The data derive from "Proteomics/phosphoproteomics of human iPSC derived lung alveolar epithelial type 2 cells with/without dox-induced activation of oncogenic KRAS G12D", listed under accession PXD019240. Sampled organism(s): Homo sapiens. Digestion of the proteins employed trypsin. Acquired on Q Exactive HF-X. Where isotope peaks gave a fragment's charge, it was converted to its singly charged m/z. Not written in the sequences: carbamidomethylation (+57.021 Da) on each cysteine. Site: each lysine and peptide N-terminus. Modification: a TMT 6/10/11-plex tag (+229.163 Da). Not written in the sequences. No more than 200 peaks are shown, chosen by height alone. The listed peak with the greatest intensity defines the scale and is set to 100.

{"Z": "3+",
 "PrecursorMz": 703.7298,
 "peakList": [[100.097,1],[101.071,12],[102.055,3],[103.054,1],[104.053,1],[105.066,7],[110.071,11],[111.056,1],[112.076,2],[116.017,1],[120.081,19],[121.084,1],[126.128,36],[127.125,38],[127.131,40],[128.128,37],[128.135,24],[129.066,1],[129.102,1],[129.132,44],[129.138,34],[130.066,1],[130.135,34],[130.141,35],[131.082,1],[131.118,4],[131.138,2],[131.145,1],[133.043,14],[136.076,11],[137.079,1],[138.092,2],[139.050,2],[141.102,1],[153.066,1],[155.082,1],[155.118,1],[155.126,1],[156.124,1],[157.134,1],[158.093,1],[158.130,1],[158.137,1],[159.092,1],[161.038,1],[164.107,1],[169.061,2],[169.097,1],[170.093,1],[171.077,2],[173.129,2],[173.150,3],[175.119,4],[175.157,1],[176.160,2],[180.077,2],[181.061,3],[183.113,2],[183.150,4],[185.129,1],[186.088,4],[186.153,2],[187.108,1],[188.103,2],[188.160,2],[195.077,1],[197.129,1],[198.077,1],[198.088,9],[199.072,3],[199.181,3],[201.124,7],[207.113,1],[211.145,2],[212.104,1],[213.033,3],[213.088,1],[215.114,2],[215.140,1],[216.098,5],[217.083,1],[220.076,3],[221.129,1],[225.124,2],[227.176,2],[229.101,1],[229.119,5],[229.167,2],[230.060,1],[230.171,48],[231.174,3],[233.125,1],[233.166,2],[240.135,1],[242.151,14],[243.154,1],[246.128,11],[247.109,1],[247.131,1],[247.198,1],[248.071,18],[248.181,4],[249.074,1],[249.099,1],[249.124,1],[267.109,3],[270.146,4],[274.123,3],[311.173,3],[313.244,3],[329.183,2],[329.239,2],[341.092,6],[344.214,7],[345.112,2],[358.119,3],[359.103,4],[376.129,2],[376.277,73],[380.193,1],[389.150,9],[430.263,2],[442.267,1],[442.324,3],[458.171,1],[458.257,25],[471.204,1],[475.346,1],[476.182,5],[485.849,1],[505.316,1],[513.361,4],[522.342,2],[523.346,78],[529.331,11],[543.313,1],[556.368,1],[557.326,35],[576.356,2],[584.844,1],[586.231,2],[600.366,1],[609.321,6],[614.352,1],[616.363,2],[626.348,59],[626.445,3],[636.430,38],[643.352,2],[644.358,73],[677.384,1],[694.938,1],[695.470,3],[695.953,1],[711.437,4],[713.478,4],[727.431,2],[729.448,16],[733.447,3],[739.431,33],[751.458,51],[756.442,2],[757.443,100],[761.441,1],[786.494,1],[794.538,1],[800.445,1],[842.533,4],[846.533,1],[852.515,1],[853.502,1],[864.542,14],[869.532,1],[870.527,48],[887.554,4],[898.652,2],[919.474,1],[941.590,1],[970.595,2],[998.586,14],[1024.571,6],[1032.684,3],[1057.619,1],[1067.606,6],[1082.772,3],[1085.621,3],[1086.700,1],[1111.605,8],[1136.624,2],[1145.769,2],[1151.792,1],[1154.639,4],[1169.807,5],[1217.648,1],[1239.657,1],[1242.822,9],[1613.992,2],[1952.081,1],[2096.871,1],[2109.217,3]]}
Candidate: NNVSLLQSCIDLFK
Estimated confidence: 0.99
Chemical formula: C88[13C]8H159N21[15N]2O27S; Monoisotopic mass: 2108.1706 Da; Mass error: -1.4 ppm; Matched intensity: 83%; Backbone bonds with an ion: 13 of 13; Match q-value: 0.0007; From protein: Sorting nexin-5 (SNX5, Q9Y5X3); Protein's organism: Homo sapiens; Precursor neutral mass: 2108.168 Da; Order not shown by the fragments: none
Peak annotations:
101.071  imm. Q
120.081  imm. F
121.084  imm. F isotope
126.128  tag reporter
127.125  tag reporter
127.131  tag reporter
128.128  tag reporter
128.135  tag reporter
129.132  tag reporter
129.138  tag reporter
130.135  tag reporter
130.141  tag reporter
131.138  tag reporter
131.145  tag reporter
133.043  imm. C(cam)
169.097  int VS-H2O
173.129  int SL-CO
183.113  int SL-H2O
187.108  int VS
188.103  int QS-CO
198.088  int QS-H2O
199.181  int LL-CO
201.124  int SL
216.098  int QS
220.076  int SC-CO
227.176  int LL
229.119  int ID
230.060  int SC-H2O
230.171  cleaved tag
231.174  cleaved tag isotope
242.151  int LQ
243.154  int LQ isotope
246.128  int CI-CO
247.131  int CI-CO isotope
248.071  int SC
249.074  int SC isotope
274.123  int CI
311.173  int LQS-H2O
329.183  int LQS
344.214  b1
358.119  int QSC-H2O
376.129  int QSC
376.277  y1
389.150  int CID
430.263  a2
442.267  int SLLQ
458.257  b2
476.182  int SCID
523.346  y2
529.331  a3
557.326  b3
616.363  a4
626.348  b4-H2O
636.430  y3
644.358  b4
729.448  a5
733.447  y4-H2O
739.431  b5-H2O
751.458  y4
757.443  b5
842.533  a6
846.533  y5-H2O
852.515  b6-H2O
853.502  b6-NH3
864.542  y5
870.527  b6
970.595  a7
998.586  b7
1024.571  y6
1057.619  a8
1067.606  b8-H2O
1085.621  b8
1111.605  y7
1239.657  y8